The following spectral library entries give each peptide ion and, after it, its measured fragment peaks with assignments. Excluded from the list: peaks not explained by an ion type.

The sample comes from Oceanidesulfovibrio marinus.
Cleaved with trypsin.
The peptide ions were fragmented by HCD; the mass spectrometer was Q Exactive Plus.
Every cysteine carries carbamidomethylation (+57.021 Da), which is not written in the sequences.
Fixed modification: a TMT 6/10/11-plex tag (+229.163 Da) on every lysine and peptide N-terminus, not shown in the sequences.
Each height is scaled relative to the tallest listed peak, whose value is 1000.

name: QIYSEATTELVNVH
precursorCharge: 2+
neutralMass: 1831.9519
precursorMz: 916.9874
110.071 348 H immonium, 136.075 69 Y immonium, 156.077 1000 y1, 230.170 527 cleaved tag, 237.134 52 y2-18,
255.145 165 y2, 358.228 157 b1, 369.187 254 y3, 468.255 86 y4, 471.311 94 b2,
634.372 78 b3, 850.451 131 b5, 907.982 64 precursor-18^2, 908.471 128 precursor-17^2, 921.492 110 b6,
1022.534 112 b7, 1252.618 167 b9, 1365.703 82 b10, 1464.781 71 b11, 1578.814 71 b12
How sure: 0.99